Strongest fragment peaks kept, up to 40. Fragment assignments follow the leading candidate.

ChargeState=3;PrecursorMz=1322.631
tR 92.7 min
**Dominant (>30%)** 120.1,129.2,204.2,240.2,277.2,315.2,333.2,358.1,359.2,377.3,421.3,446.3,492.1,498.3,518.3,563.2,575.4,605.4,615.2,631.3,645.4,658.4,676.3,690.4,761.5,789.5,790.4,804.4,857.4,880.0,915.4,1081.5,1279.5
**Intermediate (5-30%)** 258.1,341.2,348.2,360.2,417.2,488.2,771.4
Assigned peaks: 120.1 [immonium F], 129.2 [y1-H2O], 204.2 [y2], 240.2 [b3-H2O], 258.1 [b3], 333.2 [y3], 446.3 [y4], 575.4 [y5], 605.4 [b6], 658.4 [b7-H2O], 676.3 [b7], 690.4 [y6], 771.4 [b8-H2O], 789.5 [b8], 790.4 [b8 iso1], 804.4 [y7], 880.0 [b16++], 915.4 [b17++], 1081.5 [y10]
Peptide candidates:
- IGSFEAALLAYVDRDHAPLMQEIN(deam)QTGGYNDEIEGK: outside chance, 20%
- IGSFEAALLAYVDRDHAPLMQ(deam)EINQTGGYNDEIEGK: outside chance, 10%
- IGSFEAALLAYVDRDHAPLMQEINQ(deam)TGGYNDEIEGK: outside chance, 5%
- another sequence or form: favoured, 65%
Precursor neutral mass: 3964.871 Da

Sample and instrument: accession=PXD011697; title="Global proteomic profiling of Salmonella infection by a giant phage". Sample conditions: organism: Salmonella enterica serovar Typhimurium; material: cells; medium: M9CA medium with glucose. Digestion was done with trypsin. The data come from Orbitrap Fusion Lumos. Fragment m/z values are accurate only to about 0.5.